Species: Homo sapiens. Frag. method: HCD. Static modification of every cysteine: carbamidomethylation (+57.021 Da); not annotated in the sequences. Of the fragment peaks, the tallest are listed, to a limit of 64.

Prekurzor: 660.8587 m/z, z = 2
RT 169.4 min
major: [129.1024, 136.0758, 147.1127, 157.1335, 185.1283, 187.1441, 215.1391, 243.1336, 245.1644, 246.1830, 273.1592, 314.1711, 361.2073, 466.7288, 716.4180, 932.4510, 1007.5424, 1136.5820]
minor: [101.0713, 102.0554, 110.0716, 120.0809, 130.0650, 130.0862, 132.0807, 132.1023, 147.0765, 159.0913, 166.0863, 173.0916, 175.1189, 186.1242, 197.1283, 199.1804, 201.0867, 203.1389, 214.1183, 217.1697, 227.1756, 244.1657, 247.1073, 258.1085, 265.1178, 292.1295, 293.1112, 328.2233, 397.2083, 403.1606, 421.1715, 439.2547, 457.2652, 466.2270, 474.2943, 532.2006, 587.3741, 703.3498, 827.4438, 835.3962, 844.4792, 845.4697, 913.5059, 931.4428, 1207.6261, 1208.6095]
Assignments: 101.0713 [Imm-Q], 102.0554 [Imm-E], 129.1024 [y1-H2O], 130.0862 [y1-NH3], 136.0758 [Imm-Y], 147.1127 [y1], 157.1335 [a2], 173.0916 [internal AE-CO], 185.1283 [b2], 199.1804 [internal LL-CO], 201.0867 [internal AE], 215.1391 [internal EL-CO], 227.1756 [internal LL], 243.1336 [internal EL], 246.1830 [y2], 258.1085 [internal QE], 265.1178 [internal EY-CO], 292.1295 [internal YQ], 293.1112 [internal EY], 314.1711 [b3], 361.2073 [y3], 403.1606 [internal EYQ-H2O], 421.1715 [internal EYQ], 457.2652 [y4-NH3], 474.2943 [y4], 587.3741 [y5], 716.4180 [y6], 827.4438 [y7-NH3], 844.4792 [y7], 1007.5424 [y8], 1136.5820 [y9], 1207.6261 [y10]
Putative peptide: LAEYQELLDVK
Match confidence: confident, 99%
Molecular formula: C60H97N13O20
Share of listed intensity explained: 65%
Bonds covered: 10 of 10
Protein: Lamin-B2 (LMNB2, Q03252)
Location: 371-381
Residues whose order the peaks leave open: none